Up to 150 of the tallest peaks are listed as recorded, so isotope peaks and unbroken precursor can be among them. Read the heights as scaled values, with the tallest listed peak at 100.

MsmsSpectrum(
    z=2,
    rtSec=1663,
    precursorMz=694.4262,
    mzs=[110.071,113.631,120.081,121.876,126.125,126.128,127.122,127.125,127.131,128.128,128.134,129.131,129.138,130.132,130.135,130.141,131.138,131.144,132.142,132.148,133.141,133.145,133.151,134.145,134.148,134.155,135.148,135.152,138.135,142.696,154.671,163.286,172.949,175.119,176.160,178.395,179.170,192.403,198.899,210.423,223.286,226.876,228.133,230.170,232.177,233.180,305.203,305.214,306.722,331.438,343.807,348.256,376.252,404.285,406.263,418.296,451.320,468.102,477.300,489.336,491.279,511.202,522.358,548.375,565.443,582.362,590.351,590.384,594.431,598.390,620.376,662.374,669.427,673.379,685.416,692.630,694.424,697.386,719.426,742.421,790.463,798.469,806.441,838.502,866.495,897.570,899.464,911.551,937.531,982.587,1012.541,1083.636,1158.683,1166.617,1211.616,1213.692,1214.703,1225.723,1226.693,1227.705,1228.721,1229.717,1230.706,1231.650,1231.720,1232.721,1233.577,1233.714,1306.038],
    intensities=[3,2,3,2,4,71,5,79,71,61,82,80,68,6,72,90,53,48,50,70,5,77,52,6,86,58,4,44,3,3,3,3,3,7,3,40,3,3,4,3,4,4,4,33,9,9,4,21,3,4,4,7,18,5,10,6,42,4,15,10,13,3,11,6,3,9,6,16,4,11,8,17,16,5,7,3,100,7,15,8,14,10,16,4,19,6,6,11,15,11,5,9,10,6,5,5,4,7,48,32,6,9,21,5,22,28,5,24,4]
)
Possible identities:
1. (tmtpro)-TALEFAK(tmtpro) [confident]
Theoretical neutral mass: 1386.8368 Da; From protein: Inosine-5'-monophosphate dehydrogenase 3 (IMD3, P50095); Protein positions: 9-15; Observed mass: 1386.838 Da
Fragment assignments:
120.081,imm(F)
126.125,tag reporter
126.128,tag reporter
127.122,tag reporter
127.125,tag reporter
127.131,tag reporter
128.128,tag reporter
128.134,tag reporter
129.131,tag reporter
129.138,tag reporter
130.132,tag reporter
130.135,tag reporter
130.141,tag reporter
131.138,tag reporter
131.144,tag reporter
132.142,tag reporter
132.148,tag reporter
133.141,tag reporter
133.145,tag reporter
133.151,tag reporter
134.145,tag reporter
134.148,tag reporter
134.155,tag reporter
135.148,tag reporter
135.152,tag reporter
305.214,intact tag
406.263,b1
451.320,y1
477.300,b2
522.358,y2
590.384,b3
669.427,y3
685.416,prec-H2O++
694.424,prec++
719.426,b4
798.469,y4
838.502,a5
866.495,b5
911.551,y5
937.531,b6
982.587,y6

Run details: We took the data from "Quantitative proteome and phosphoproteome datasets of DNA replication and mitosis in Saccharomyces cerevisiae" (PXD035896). Sample source (organism): Saccharomyces cerevisiae. The sample: strain: W303; material: cells; genotype: wild type; medium: YEPD (yeast extract, peptone, glucose); method: TMT isobaric labelling. The digestion used trypsin. Note that fragmentation was by HCD.